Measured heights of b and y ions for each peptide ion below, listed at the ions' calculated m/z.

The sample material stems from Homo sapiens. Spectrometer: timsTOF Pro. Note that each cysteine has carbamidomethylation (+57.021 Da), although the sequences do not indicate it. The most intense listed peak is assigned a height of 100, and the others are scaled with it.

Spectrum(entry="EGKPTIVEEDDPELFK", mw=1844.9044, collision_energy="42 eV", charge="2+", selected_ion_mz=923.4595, data=[(294.181,72,"y2"),(407.265,100,"y3"),(513.267,45,"b5"),(626.351,86,"b6"),(633.361,48,"y5"),(725.419,53,"b7"),(748.388,68,"y6"),(1098.531,40,"b10"),(1121.500,38,"y9"),(1213.558,24,"b11"),(1220.568,30,"y10"),(1333.652,25,"y11"),(1531.753,25,"y13"),(1552.738,26,"b14")])

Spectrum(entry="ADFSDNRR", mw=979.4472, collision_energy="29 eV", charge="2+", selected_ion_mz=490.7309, data=[(331.220,68,"y2"),(334.140,49,"b3"),(560.290,37,"y4"),(647.322,100,"y5"),(806.343,71,"b7")])

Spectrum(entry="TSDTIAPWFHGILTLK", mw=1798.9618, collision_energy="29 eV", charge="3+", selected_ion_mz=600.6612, data=[(361.245,56,"y3"),(405.162,52,"b4"),(606.350,100,"y10++"),(641.869,91,"y11++"),(644.434,56,"y6"),(748.935,60,"y13++"),(781.493,52,"y7"),(806.448,34,"y14++"),(928.561,34,"y8"),(1114.641,48,"y9"),(1211.693,46,"y10"),(1282.731,52,"y11")])